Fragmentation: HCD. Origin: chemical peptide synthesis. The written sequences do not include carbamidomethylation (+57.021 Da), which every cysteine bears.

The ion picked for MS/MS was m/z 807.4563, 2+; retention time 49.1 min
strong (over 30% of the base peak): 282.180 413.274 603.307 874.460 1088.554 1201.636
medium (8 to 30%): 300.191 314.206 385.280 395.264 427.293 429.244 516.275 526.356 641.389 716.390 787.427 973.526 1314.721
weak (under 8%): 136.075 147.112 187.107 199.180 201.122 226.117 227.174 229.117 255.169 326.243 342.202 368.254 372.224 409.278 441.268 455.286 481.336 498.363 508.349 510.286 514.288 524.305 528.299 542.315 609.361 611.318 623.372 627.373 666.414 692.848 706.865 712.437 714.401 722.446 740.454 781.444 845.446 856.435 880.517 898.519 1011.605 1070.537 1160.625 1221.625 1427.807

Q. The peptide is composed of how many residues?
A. A total of 16 residues.

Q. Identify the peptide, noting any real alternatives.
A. VSILIDVSAISSGPQK
Probability correct: 99%

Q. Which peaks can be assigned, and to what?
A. {"y1": 147.112, "y3": 372.224, "y4": 429.244, "y5": 516.275, "y6": 603.307, "y7": 716.390, "y8": 787.427, "y9": 874.460, "y10": 973.526, "y11": 1088.554, "y12": 1201.636, "y13": 1314.721, "y14": 1427.807, "y14^2": 714.401, "b2": 187.107, "b3": 300.191, "b4": 413.274, "b5": 526.356, "b6": 641.389, "b7": 740.454, "b9": 898.519, "b10": 1011.605, "y11-H2O": 1070.537, "b3-H2O": 282.180, "b4-H2O": 395.264, "b5-H2O": 508.349, "b6-H2O": 623.372, "b7-H2O": 722.446, "b9-H2O": 880.517, "a4": 385.280, "a5": 498.363, "int(IL-CO)": 199.180, "int(SI)": 201.122, "int(PQ)": 226.117, "int(IL)": 227.174, "int(ID)": 229.117, "int(SIL)": 314.206, "int(LID)": 342.202, "int(SILI)": 427.293, "int(LIDV)": 441.268, "int(ILID)": 455.286}

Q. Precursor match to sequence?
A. By calculation the m/z is 807.4591, which means an error of -3.4 ppm.

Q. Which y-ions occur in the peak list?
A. y1, y3, y4, y5, y6, y7, y8, y9, y10, y11, y12, y13 and y14.

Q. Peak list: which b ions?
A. b2, b3, b4, b5, b6, b7, b9 and b10.

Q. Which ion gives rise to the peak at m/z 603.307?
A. The peak at m/z 603.307 belongs to y6, i.e. the last 6 residues (SSGPQK), charge 1+.